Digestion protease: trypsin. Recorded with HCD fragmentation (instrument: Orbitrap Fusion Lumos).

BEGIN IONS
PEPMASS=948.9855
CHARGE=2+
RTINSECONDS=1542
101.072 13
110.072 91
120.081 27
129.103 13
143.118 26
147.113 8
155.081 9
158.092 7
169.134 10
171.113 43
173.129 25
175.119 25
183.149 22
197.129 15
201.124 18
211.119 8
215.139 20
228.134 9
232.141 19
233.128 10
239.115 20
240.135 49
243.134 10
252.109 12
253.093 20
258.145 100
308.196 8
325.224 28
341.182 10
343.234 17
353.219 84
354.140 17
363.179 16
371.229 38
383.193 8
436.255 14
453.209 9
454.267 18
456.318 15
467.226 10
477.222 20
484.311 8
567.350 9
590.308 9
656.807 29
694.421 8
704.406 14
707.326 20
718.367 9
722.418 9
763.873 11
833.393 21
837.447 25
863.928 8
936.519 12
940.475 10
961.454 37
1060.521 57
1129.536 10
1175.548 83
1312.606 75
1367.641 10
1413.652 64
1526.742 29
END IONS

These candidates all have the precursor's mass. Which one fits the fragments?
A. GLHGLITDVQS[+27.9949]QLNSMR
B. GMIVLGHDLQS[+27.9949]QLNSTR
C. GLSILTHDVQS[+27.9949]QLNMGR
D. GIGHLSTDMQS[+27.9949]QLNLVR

Answer C: GLSILTHDVQS[+27.9949]QLNMGR. Matched fragment ions of the b and y series: 3 for A, 2 for B, 24 for C and 4 for D.

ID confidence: 0.90
Fragment ions: Imm-Q 101.072 | Imm-H 110.072 | a(2) 143.118 | y(1)-NH3 158.092 | b(2) 171.113 | LS-CO internal 173.129 | y(1) 175.119 | LT-H2O internal 197.129 | LS internal 201.124 | TH-CO internal 211.119 | LT internal 215.139 | VQ internal 228.134 | y(2) 232.141 | TH internal 239.115 | b(3)-H2O 240.135 | HD internal 253.093 | b(3) 258.145 | a(4) 343.234 | b(4)-H2O 353.219 | THD internal 354.140 | y(3) 363.179 | b(4) 371.229 | THDV internal 453.209 | a(5) 456.318 | LTHD internal 467.226 | y(4) 477.222 | b(5) 484.311 | b(6)-H2O 567.350 | y(5) 590.308 | y(11) 2+ 656.807 | a(7) 694.421 | b(7)-H2O 704.406 | y(12) 2+ 707.326 | y(6) 718.367 | b(7) 722.418 | y(13) 2+ 763.873 | y(7) 833.393 | b(8) 837.447 | y(15) 2+ 863.928 | b(9) 936.519 | parent-NH3 2+ 940.475 | y(8) 961.454 | y(9) 1060.521 | y(10) 1175.548 | y(11) 1312.606 | y(12) 1413.652 | y(13) 1526.742